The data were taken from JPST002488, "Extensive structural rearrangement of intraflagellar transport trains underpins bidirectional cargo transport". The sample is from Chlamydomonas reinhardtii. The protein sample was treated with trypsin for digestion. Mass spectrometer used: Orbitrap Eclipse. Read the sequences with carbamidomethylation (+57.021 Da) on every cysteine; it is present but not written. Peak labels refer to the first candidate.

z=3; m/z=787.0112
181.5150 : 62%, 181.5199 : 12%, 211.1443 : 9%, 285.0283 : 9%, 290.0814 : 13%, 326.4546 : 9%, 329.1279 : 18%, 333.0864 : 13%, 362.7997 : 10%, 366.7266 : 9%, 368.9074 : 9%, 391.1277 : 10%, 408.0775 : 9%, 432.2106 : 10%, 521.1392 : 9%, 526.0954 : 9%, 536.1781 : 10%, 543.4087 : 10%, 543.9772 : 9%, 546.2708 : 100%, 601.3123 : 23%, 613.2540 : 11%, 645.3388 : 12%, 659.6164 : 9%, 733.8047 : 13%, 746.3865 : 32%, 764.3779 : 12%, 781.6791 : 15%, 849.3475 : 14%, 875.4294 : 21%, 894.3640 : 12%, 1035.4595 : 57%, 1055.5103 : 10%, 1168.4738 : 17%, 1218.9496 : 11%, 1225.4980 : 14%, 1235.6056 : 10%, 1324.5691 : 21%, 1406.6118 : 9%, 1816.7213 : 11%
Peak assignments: 546.2708 (y5); 1035.4595 (y9); 746.3865 (y7); 601.3123 (b6); 875.4294 (y8); 1324.5691 (b12); 329.1279 (internal PCA); 1168.4738 (b10); 1225.4980 (b11); 290.0814 (internal EC); 333.0864 (internal CDG); 733.8047 (y13^2+); 764.3779 (b7); 645.3388 (y6); 613.2540 (b11^2+); 391.1277 (internal CET)
Assignment: KCAAGLYECDGVCETVPCAAK (very strong, 99%)
Modifications: only the fixed ones
Elemental formula: C96H155N27O34S4
Mass error: +0.2 ppm
Bonds covered: 10 of 20
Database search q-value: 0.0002
Source protein: C-type lectin domain-containing protein (CHLRE_06g309951v5, A0A2K3DRP3)
Protein positions: 4491-4511
Measured neutral mass: 2358.012 Da